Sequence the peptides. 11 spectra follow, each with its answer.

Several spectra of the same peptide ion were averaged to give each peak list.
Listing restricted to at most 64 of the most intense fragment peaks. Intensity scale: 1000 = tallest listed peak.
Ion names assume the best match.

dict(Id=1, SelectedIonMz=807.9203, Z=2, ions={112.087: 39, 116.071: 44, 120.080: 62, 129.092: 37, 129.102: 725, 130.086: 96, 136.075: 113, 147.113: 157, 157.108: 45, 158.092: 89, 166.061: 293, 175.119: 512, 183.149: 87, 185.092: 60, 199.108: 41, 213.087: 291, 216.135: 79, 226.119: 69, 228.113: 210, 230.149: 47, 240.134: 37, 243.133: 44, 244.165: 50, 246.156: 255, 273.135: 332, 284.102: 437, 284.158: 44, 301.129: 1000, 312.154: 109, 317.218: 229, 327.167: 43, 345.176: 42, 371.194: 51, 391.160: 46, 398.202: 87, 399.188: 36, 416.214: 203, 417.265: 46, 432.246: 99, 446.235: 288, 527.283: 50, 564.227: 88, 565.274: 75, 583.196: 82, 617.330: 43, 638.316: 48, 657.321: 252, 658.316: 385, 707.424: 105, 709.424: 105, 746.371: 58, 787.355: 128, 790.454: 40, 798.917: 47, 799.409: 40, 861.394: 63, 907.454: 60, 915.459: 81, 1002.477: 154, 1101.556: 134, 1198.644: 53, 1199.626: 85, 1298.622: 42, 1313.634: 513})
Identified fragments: 129.10 y1-18 | 130.09 y1-17 | 147.11 y1 | 284.16 b3-17 | 317.22 y3 | 398.20 b4-18 | 399.19 b4-17 | 416.21 b4 | 432.25 y4 | 617.33 y6 | 746.37 y7 | 798.92 prec-18^2 | 799.41 prec-17^2 | 861.39 y8 | 1199.63 y11 | 1298.62 b12
ID: ATKDPIKN[+0.9840]EANN[+0.9840]GLK, fairly high
Calculated mass: 1613.8261 Da | Explained intensity: 22% | Bonds covered: 7 of 14 | Order taken from the database: A1-D4, P5-K7, A10-N11, G13-L14

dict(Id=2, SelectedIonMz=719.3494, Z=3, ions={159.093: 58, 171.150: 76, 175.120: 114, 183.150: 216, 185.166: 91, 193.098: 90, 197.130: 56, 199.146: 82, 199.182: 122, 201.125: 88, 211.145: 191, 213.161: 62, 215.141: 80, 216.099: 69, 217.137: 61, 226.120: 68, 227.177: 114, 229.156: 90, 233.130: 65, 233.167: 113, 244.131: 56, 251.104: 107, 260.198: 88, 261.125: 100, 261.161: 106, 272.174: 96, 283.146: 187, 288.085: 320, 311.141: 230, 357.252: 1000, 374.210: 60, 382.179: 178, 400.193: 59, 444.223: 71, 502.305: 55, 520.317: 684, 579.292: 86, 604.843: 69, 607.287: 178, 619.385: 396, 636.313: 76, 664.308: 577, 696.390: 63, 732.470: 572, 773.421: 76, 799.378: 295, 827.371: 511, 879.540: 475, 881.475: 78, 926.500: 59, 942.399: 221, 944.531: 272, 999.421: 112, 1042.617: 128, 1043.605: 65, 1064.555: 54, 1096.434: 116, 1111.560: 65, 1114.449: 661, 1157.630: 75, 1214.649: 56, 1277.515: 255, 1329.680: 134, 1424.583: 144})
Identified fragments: 183.15 internal PI-28 | 185.17 internal LV-28 | 211.15 internal PI | 213.16 internal LV | 233.13 internal YP-28 | 233.17 internal FL-28 | 251.10 internal SY | 260.20 y2 | 261.13 internal YP | 261.16 internal FL | 283.15 internal YF-28 | 288.09 internal N[+0.9840]GD | 311.14 internal YF | 357.25 y3 | 374.21 internal YPI | 444.22 b4 | 502.31 y4-18 | 520.32 y4 | 579.29 a5 | 607.29 b5 | 619.39 y5 | 636.31 a6 | 664.31 b6 | 732.47 y6 | 799.38 a7 | 827.37 b7 | 879.54 y7 | 942.40 b8 | 999.42 b9 | 1096.43 b10-18 | 1114.45 b10 | 1157.63 y9 | 1214.65 y10 | 1277.52 b11 | 1329.68 y11 | 1424.58 b12
ID: ARESYGYN[+0.9840]GDYFLVYPIK, high
Calculated mass: 2155.0262 Da | Explained intensity: 78% | Bonds covered: 13 of 17 | Order taken from the database: A1-S4, I17-K18

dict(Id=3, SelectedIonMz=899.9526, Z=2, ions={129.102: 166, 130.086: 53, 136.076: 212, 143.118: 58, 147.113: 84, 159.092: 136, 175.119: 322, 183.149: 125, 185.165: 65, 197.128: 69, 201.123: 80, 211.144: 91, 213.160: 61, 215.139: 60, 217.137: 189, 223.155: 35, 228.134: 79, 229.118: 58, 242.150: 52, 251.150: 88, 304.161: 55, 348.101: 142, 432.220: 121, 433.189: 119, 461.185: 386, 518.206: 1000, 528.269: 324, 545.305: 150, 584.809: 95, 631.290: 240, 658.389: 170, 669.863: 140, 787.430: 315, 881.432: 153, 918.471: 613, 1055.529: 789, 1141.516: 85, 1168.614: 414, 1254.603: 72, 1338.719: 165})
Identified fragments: 175.12 y1 | 223.16 internal LH-28 | 242.15 internal IQ | 251.15 internal LH | 304.16 y2 | 348.10 b3 | 432.22 y3 | 433.19 a4 | 461.19 b4 | 518.21 b5 | 528.27 y8^2 | 545.31 y4 | 584.81 y9^2 | 631.29 b6 | 658.39 y5 | 669.86 y11^2 | 787.43 y6 | 881.43 b8 | 918.47 y7 | 1055.53 y8 | 1141.52 b10 | 1168.61 y9 | 1254.60 b11 | 1338.72 y11
ID: C[+39.9949]GFLGLLHMEIIQER, high
Calculated mass: 1797.8906 Da | Explained intensity: 79% | Bonds covered: 12 of 14 | Order taken from the database: C1-F3

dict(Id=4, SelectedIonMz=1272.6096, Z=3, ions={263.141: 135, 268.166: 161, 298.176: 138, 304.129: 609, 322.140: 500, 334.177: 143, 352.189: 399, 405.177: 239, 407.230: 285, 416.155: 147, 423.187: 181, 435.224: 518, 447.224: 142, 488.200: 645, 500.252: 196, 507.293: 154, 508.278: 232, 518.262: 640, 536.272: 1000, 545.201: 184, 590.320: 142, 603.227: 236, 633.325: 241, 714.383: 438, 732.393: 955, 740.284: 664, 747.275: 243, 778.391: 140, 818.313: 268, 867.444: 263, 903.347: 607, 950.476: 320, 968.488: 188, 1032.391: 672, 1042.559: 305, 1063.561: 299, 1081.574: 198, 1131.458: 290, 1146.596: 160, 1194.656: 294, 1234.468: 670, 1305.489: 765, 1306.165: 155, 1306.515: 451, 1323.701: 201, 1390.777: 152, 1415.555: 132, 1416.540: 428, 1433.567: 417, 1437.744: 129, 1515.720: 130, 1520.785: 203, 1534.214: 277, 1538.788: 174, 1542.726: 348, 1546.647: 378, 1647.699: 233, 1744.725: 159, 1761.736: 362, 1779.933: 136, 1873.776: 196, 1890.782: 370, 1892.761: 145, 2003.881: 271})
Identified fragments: 298.18 internal TPV | 304.13 b3-18 | 322.14 b3 | 407.23 a4 | 416.16 internal YHD | 435.22 b4 | 500.25 internal PMTVA | 507.29 internal PVPGGV | 508.28 a5 | 518.26 b5-18 | 536.27 b5 | 545.20 internal EYHD | 633.33 b6 | 714.38 b7-18 | 732.39 b7 | 1042.56 b11 | 1081.57 b12-18 | 1234.47 y10 | 1415.56 y12-18 | 1416.54 y12-17 | 1433.57 y12 | 1534.21 y29-17^2 | 1542.73 y29^2 | 1546.65 y13 | 1647.70 y14 | 1744.73 y15-17 | 1761.74 y15 | 1890.78 y16 | 2003.88 y17
ID: ASYITPVPGGVGPMTVATLIENTLQAC[+57.0215]VEYHDPQ[+0.9840]GE, fairly high
Calculated mass: 3814.8070 Da | Explained intensity: 53% | Bonds covered: 13 of 35 | Order taken from the database: A1-Y3, P8-V11, G12-L19, Q25-A26, C27-E36

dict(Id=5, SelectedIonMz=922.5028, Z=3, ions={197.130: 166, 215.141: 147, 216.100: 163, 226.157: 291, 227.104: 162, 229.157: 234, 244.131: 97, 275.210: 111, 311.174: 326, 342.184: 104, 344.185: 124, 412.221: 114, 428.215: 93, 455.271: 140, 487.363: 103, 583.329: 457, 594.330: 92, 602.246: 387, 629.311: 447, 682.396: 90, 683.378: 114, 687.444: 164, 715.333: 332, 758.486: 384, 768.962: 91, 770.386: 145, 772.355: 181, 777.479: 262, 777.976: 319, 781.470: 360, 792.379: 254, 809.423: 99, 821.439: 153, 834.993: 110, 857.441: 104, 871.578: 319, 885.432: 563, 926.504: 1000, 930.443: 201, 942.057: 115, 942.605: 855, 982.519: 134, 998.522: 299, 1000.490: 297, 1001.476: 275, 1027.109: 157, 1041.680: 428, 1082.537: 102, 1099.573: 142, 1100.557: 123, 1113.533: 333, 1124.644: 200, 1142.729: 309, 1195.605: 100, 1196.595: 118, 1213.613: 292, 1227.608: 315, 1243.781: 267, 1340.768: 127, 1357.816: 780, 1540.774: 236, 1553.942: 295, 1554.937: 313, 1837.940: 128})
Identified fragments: 275.21 y2 | 311.17 internal PVN | 412.22 internal PVNT | 487.36 y4 | 687.44 y6 | 758.49 y7 | 768.96 y15-17^2 | 777.48 y15^2 | 777.98 y15^2 13C | 834.99 y16^2 | 871.58 y8 | 942.06 y18^2 | 942.61 y9 | 1027.11 y20^2 | 1041.68 y10 | 1142.73 y11 | 1243.78 y12 | 1340.77 y13-17 | 1357.82 y13 | 1553.94 y15 | 1554.94 y15 13C
ID: C[+39.9949]PKAC[+57.0215]IGIITN[+0.9840]PVNTTVAIAAEVLKK, fairly high
Calculated mass: 2764.4867 Da | Explained intensity: 38% | Bonds covered: 14 of 25 | Order taken from the database: C1-I6, G7-I8, I9-T10, P12-V13, A21-E22, V23-L24

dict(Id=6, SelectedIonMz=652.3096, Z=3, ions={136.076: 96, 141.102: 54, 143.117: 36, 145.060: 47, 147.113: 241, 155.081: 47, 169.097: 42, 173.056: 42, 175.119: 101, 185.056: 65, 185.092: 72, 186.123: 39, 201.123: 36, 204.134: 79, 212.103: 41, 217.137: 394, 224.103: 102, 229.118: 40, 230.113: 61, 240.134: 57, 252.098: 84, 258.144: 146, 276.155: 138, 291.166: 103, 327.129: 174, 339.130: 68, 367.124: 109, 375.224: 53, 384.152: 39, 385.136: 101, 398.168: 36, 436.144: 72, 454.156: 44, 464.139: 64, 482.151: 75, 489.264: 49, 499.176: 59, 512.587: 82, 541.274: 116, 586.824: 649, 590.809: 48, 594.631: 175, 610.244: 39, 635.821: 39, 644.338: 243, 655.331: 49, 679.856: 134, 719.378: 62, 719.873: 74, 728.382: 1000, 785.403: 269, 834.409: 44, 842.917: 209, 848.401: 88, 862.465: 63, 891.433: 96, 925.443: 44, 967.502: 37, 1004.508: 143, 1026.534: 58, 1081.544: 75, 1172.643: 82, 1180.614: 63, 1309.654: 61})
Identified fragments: 136.08 Y immonium | 141.10 internal PA-28 | 145.06 a2 | 147.11 y1 | 155.08 internal GP | 169.10 internal PA | 173.06 b2 | 201.12 internal VE-28 | 229.12 internal VE | 252.10 b3-18 | 258.14 y2-18 | 276.16 y2 | 367.12 b4-18 | 375.22 y3 | 385.14 b4 | 482.15 b5-18 | 489.26 y4 | 586.82 y10^2 | 635.82 y11-17^2 | 644.34 y11^2 | 679.86 y12^2 | 719.38 y13-18^2 | 719.87 y13-17^2 | 728.38 y13^2 | 834.41 y15-18^2 | 862.47 y7 | 1172.64 y10
ID: DGPDN[+0.9840]PAN[+0.9840]GPRPLYNVEK, high
Calculated mass: 1953.9068 Da | Explained intensity: 53% | Bonds covered: 11 of 17 | Order taken from the database: D1-G2, P3-D4, G9-R11, P12-Y14

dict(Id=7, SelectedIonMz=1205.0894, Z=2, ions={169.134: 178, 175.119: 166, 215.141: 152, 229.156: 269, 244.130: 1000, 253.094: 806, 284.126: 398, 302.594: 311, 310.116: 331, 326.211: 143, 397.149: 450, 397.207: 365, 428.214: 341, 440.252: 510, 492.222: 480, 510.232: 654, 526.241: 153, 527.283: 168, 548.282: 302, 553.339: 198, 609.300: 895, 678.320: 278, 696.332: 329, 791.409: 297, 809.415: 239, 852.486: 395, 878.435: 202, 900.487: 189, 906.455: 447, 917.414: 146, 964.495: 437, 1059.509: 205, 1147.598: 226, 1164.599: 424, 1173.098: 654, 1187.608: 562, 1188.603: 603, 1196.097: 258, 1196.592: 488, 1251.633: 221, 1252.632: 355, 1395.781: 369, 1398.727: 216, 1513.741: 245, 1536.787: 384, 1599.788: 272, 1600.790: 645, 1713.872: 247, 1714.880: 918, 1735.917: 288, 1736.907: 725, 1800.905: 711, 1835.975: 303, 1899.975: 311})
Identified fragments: 175.12 y1 | 215.14 internal LT | 244.13 internal VGS | 253.09 b2 | 310.12 b3 | 397.15 b4 | 492.22 b5-18 | 510.23 b5 | 609.30 b6 | 678.32 b7-18 | 696.33 b7 | 791.41 b8-18 | 809.42 b8 | 878.44 b9-18 | 900.49 y9-64 | 964.50 y9 | 1147.60 y22^2 | 1164.60 y11 | 1173.10 prec-64^2 | 1196.10 prec-18^2 | 1196.59 prec-17^2 | 1251.63 y12 | 1398.73 y13 | 1513.74 y14 | 1536.79 y15-64 | 1600.79 y15 | 1713.87 y16 | 1736.91 y17-64 | 1800.91 y17 | 1835.98 y18-64 | 1899.98 y18
ID: DHGSLVSLSN[+0.9840]FSTVGSLM[+15.9949]GNLTR, high
Calculated mass: 2408.1642 Da | Explained intensity: 62% | Bonds covered: 14 of 22 | Order taken from the database: T13-V14, G15-T22

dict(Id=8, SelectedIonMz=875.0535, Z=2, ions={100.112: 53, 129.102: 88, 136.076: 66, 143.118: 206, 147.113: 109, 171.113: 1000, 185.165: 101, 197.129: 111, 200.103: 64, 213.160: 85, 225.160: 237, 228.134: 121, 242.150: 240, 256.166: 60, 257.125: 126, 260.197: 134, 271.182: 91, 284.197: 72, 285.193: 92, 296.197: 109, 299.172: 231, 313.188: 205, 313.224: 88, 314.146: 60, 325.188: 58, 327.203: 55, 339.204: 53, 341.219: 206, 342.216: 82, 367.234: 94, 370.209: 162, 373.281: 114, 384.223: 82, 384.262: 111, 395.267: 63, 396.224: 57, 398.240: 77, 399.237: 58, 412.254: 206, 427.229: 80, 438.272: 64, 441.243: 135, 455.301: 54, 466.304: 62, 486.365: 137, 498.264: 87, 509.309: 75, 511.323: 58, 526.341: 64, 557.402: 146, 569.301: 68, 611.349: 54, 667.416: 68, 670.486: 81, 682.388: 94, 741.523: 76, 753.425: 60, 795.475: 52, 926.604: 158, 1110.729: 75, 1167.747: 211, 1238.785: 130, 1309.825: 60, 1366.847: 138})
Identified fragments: 143.12 a2 | 171.11 b2 | 242.15 internal AVA | 257.13 internal ANA | 299.17 internal NAL | 313.22 a4 | 341.22 b4 | 342.22 b4 13C | 370.21 internal ANAL | 384.26 y3-17 | 412.25 internal NALI | 511.32 b6 | 1238.79 y11 | 1309.83 y12
ID: AVVAVANALIAILELIR, fairly high
Calculated mass: 1748.0924 Da | Explained intensity: 39% | Bonds covered: 4 of 16 | Order taken from the database: A1-V2, V3-A4, N7-R17

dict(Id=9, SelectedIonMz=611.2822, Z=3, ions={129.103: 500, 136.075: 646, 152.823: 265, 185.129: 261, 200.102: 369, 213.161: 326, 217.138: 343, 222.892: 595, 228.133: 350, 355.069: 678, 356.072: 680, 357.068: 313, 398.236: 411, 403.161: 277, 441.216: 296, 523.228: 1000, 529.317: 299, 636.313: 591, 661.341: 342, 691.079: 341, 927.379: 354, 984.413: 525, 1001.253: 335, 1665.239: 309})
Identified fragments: 200.10 b2 | 523.23 y4 | 636.31 y5 | 927.38 y7 | 984.41 y8
ID: AQGFSLMLGC[+57.0215]MLC[+57.0215]TSR, fairly high
Calculated mass: 1830.8249 Da | Explained intensity: 27% | Bonds covered: 5 of 15 | Order taken from the database: A1-Q2, G3-L8, C10-M11, C13-R16

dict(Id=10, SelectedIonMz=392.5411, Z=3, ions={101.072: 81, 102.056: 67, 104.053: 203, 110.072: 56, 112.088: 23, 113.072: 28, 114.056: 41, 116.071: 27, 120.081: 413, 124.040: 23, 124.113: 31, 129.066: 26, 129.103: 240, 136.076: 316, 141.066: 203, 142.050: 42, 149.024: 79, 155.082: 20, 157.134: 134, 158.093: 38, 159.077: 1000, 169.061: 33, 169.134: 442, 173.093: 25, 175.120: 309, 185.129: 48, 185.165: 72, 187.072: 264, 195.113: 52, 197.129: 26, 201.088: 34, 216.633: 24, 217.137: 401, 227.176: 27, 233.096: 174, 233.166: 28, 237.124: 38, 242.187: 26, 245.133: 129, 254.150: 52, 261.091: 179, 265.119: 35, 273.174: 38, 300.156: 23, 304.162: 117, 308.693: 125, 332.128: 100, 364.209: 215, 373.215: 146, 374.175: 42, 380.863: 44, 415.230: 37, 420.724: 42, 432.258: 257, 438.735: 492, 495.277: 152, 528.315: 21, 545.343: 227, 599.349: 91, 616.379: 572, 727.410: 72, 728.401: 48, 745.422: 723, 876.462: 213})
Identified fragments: 102.06 E immonium | 104.05 M immonium | 112.09 R-17 immonium | 157.13 internal AL-28 | 158.09 y1-17 | 159.08 a2 | 169.06 b2-18 | 173.09 internal EA-28 | 175.12 y1 | 185.13 internal AL | 187.07 b2 | 201.09 internal EA | 216.63 y3^2 | 217.14 internal LM-28 | 233.10 internal ME-28 | 242.19 internal LK | 245.13 internal LM | 261.09 internal ME | 273.17 y4^2 | 300.16 b3 | 304.16 y2 | 308.69 y5^2 | 332.13 internal MEA | 364.21 y6-18^2 | 373.22 y6^2 | 374.18 internal LME | 415.23 y3-17 | 432.26 y3 | 438.74 y7^2 | 495.28 y8^2 | 528.32 y4-17 | 545.34 y4 | 599.35 y5-17 | 616.38 y5 | 727.41 y6-18 | 728.40 y6-17 | 745.42 y6 | 876.46 y7
ID: DALMEALKER, high
Calculated mass: 1174.6016 Da | Explained intensity: 73% | Bonds covered: 8 of 9 | Order taken from the database: D1-A2

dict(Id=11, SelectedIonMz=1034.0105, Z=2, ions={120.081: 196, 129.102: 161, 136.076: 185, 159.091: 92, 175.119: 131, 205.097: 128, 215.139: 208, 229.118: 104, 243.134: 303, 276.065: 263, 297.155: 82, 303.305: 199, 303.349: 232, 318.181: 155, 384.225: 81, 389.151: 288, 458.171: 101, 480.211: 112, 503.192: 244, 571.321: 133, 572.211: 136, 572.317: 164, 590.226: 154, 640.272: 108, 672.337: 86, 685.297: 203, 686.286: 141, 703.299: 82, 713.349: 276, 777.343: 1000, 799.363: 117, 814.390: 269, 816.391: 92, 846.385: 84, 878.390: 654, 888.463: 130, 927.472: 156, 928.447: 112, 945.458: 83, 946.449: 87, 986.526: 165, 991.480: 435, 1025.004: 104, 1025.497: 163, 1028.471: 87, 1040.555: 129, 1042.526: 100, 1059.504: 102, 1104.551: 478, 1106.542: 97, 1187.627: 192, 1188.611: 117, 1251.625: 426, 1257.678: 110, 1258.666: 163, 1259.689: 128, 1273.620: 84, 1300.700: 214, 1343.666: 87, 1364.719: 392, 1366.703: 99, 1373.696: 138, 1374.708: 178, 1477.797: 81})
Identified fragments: 120.08 F immonium | 129.10 y1-18 | 215.14 internal LT | 229.12 internal DL | 276.07 b2 | 389.15 b3 | 480.21 y4 | 503.19 b4 | 572.21 b5-18 | 590.23 b5 | 685.30 b6-18 | 686.29 b6-17 | 703.30 b6 | 713.35 y7-64 | 777.34 y7 | 799.36 b7-17 | 814.39 y8-64 | 816.39 b7 | 878.39 y8 | 927.47 y9-64 | 945.46 b8-18 | 946.45 b8-17 | 991.48 y9 | 1025.00 prec-18^2 | 1025.50 prec-17^2 | 1040.56 y10-64 | 1059.50 b9-17 | 1104.55 y10 | 1187.63 y11-64 | 1188.61 y11-64 13C | 1251.63 y11 | 1300.70 y12-64 | 1364.72 y12 | 1477.80 y13
ID: C[+57.0215]DLNSILFLLTPAEDM[+15.9949]AK, high
Calculated mass: 2066.0064 Da | Explained intensity: 67% | Bonds covered: 11 of 17 | Order taken from the database: C1-D2, P12-E14, D15-K18

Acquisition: In terms of species, the sample is from Escherichia coli. These are HCD spectra.